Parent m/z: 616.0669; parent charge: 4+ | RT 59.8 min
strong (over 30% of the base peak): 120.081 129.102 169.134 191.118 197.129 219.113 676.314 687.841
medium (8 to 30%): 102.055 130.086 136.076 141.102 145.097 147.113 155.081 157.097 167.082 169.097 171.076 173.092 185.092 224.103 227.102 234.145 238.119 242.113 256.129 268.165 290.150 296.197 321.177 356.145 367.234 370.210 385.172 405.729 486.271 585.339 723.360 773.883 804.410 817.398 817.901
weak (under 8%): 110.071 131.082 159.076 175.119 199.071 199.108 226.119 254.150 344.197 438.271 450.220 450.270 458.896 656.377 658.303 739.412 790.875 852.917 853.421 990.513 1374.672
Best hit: FAAPVVATASTAPSAESVKPEESSK
Probability correct: 99%
Mods: none | Molecular formula: C107H173N27O39 | Explained intensity: 87% | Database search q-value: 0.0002 | Precursor neutral mass: 2460.238 Da | Stretches of unproven order: F1-A2, P4-V5, P13-E16, S17-V18, P20-E21
Interpreted peaks: 147.113 is y1; 234.145 is y2; 321.177 is y3; 450.220 is y4; 676.314 is y6; 804.410 is y7; 990.513 is y9; 1374.672 is y13; 687.841 is y13^2+; 458.896 is y13^3+; 723.360 is y14^2+; 773.883 is y15^2+; 817.398 is y16^2+; 852.917 is y17^2+; 219.113 is b2; 290.150 is b3; 486.271 is b5; 585.339 is b6; 656.377 is b7; 129.102 is y1-H2O; 130.086 is y1-NH3; 658.303 is y6-H2O; 739.412 is b8-H2O; 191.118 is a2; 131.082 is int(AS-CO); 141.102 is int(AP-CO); 145.097 is int(AT-CO); 155.081 is int(AT-H2O); 157.097 is int(PS-CO); 159.076 is int(AS); 167.082 is int(PS-H2O); 169.097 is int(AP); 169.134 is int(PV-CO); 173.092 is int(AT); 185.092 is int(PS); 197.129 is int(PV); 199.108 is int(PE-CO); 227.102 is int(PE); 238.119 is int(APS-H2O); 256.129 is int(APS); 268.165 is int(APV); 296.197 is int(PVV); 356.145 is int(PEE); 367.234 is int(APVV); 385.172 is int(PSAE); 102.055 is immonium E; 120.081 is immonium F; 817.901 is y16^2+ iso1; 853.421 is y17^2+ iso1

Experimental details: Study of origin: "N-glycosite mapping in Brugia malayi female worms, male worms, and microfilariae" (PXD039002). The material is from Brugia malayi. Worm lysis in SDS/DTT, FASP trypsin digestion, optional Fbs1-GYR N-glycopeptide enrichment, PNGase F deglycosylation in 18O water; nanoLC C18 (Aurora 25 cm) 180 min gradient, Q Exactive, top-10 stepped-energy HCD, technical triplicates. Experimental condition: material: microfilariae; time: microfilariae; treatment: PNGase F deglycosylation in 18O water; extract: total tryptic peptides (no enrichment). The protease here was trypsin. Measured on Q Exactive (HCD).